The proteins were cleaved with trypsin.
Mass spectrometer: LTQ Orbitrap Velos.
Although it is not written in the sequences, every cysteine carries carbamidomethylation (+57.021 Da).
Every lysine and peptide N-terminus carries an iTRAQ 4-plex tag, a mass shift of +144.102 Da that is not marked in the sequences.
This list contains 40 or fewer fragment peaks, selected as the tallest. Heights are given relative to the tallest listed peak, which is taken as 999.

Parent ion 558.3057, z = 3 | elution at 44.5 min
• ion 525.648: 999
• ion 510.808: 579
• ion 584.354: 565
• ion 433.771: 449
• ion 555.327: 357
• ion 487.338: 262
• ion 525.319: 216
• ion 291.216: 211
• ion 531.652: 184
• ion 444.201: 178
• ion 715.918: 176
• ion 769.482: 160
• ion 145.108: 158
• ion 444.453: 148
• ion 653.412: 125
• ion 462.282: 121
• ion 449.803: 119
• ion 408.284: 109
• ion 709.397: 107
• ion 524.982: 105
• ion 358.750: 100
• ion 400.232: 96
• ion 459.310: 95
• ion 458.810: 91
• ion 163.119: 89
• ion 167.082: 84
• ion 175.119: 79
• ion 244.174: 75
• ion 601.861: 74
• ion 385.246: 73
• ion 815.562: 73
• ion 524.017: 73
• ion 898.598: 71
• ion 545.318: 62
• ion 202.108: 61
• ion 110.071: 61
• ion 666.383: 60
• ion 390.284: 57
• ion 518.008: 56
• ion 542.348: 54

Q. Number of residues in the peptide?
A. It contains 13 residues.

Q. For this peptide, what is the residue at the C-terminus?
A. Arginine, i.e. R.

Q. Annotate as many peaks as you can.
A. 175.119 = y1 +R; 400.232 = y4 +PAG; 769.482 = y6 +PK; 385.246 = y6++; 433.771 = y7++ +P; 462.282 = y8++ +G; 510.808 = y9++ +P; 545.318 = y10-H3PO4++; 601.861 = y11-H3PO4++; 666.383 = y12-H3PO4++; 555.327 = b4-H3PO4; 709.397 = b6-H3PO4; 525.648 = p-H3PO4+++; 145.108 = cleaved tag

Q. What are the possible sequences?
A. VELS(ph)PGPPKPAGR
Confidence: 0.99

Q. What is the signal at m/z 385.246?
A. It is y6++ at m/z 385.246: the last 6 residues (PKPAGR), charge 2+.

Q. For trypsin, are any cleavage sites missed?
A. Missed sites: 0.

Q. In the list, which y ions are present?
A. y1, y4, y6, y7, y8 and y9.